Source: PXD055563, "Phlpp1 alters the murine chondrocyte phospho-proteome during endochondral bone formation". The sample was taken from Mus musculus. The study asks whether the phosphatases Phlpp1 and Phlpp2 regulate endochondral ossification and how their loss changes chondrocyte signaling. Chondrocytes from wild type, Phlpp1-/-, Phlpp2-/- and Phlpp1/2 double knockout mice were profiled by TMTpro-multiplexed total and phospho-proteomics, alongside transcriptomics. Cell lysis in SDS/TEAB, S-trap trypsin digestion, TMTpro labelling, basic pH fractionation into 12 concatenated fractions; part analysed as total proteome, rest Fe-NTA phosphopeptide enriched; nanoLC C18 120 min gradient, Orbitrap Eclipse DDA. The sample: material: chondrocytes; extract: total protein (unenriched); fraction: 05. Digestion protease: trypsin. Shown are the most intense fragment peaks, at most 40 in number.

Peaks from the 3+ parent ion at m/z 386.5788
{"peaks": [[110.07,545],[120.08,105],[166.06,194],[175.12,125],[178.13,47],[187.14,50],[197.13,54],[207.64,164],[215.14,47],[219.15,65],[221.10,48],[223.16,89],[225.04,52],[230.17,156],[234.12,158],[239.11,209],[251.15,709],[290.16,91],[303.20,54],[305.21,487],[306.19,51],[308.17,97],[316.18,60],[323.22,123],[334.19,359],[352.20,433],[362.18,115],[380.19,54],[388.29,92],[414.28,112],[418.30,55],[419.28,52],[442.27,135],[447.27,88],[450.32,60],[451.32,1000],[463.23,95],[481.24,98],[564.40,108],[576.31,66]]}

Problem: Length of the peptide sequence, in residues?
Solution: Residues: 7.

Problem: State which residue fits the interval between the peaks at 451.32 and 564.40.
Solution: The gap is 113.08, which matches leucine or isoleucine (L/I), residue mass 113.08.

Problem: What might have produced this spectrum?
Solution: IHTLELK(+304.21) 95%

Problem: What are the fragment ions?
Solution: 110.07 immonium H | 187.14 internal TL-CO | 197.13 internal TL-H2O | 215.14 internal TL | 221.10 internal HT-H2O | 223.16 a2 | 239.11 internal HT | 251.15 b2 | 305.21 whole tag | 334.19 b3-H2O | 352.20 b3 | 447.27 b4-H2O | 451.32 y1 | 481.24 internal HTLE | 564.40 y2 | 576.31 b5-H2O

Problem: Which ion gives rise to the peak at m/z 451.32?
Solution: The ion y1 gives the peak at m/z 451.32; it corresponds to the last residue (K), charge 1+.

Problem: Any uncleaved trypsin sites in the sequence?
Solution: Zero missed sites.